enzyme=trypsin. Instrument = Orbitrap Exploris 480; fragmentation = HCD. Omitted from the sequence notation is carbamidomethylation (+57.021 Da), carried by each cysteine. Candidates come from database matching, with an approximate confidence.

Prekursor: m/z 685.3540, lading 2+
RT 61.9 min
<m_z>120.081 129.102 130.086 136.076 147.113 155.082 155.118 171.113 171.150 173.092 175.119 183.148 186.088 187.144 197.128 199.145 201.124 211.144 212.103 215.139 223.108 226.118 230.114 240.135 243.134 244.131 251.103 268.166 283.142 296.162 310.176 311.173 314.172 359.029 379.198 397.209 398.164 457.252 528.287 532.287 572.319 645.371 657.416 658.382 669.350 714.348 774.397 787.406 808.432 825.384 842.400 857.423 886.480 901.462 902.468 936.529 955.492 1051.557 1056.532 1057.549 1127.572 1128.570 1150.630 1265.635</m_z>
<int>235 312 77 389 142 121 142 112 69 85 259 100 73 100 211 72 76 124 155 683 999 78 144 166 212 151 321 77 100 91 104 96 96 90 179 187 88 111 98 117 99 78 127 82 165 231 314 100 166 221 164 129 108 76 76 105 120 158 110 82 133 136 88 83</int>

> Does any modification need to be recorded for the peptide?
No, there is none to report.

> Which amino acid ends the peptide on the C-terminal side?
Residue: lysine (K).

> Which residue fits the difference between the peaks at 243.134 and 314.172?
The residue mass of alanine (A) is 71.037, which matches the gap of 71.038.

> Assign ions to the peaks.
y1: 147.113
y4: 528.287
y6: 714.348
y7: 842.400
y8: 955.492
y9: 1056.532
y10: 1127.572
b2: 243.134
b3: 314.172
y1-H2O: 129.102
y1-NH3: 130.086
b3-H2O: 296.162
b4-H2O: 397.209
a2: 215.139
immonium F: 120.081
y10 13C: 1128.570

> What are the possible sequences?
* EIATIQGESFFK | high

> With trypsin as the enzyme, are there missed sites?
Zero.

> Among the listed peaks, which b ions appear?
b2 and b3.

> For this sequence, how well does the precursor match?
Referenced to the computed m/z of 685.3535, the error is +0.7 ppm.